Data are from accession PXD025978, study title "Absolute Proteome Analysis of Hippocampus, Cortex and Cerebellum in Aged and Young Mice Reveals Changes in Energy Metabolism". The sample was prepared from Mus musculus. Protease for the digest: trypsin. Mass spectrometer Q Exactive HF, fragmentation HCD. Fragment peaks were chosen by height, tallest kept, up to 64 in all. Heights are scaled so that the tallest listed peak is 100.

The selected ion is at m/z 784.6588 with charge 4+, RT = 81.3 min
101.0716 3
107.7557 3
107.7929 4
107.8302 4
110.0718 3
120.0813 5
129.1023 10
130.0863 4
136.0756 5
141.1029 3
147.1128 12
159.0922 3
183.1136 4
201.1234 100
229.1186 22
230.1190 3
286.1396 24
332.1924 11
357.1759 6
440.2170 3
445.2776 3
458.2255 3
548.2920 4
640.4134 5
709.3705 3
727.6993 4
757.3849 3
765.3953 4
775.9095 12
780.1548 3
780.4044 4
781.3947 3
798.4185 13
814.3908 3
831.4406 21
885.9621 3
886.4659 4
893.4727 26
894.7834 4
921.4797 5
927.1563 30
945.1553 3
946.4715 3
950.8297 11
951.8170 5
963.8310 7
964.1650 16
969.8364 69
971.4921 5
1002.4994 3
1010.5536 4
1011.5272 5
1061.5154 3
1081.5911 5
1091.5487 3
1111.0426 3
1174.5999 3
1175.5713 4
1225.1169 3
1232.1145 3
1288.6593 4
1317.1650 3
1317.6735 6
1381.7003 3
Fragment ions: 147.1128 [y1]; 332.1924 [y3]; 445.2776 [y4]; 885.9621 [y15²⁺]; 727.6993 [y19³⁺]; 765.3953 [y20³⁺]; 798.4185 [y21³⁺]; 831.4406 [y22³⁺]; 893.4727 [y23³⁺]; 927.1563 [y24³⁺]; 950.8297 [y25³⁺]; 969.8364 [y26³⁺]; 229.1186 [b2]; 286.1396 [b3]; 357.1759 [b4]; 458.2255 [b5]; 1225.1169 [b22²⁺]; 129.1023 [y1-H2O]; 130.0863 [y1-NH3]; 1381.7003 [y24-NH3²⁺]; 440.2170 [b5-H2O]; 201.1234 [a2]; 780.1548 [parent-H2O⁴⁺]; 780.4044 [parent-NH3⁴⁺]; 101.0716 [Imm-Q]; 110.0718 [Imm-H]; 120.0813 [Imm-F]; 159.0922 [Imm-W]; 886.4659 [y15²⁺ iso1]
Potential peptides: {"DLGATWVVLGHSERRHVFGESDELIGQK": "90%"}
Modifications: none
Calculated monoisotopic mass: 3134.5897 Da
Precursor mass error: +5.2 ppm
Intensity explained: 73%
Bond coverage: 13 of 27
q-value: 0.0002
Protein: Triosephosphate isomerase (Tpi1, P17751)
Protein's organism: Mus musculus
Observed mass: 3134.606 Da
Order taken from the database: D1-L2, G10-E13, R14-D22, E23-L24, G26-Q27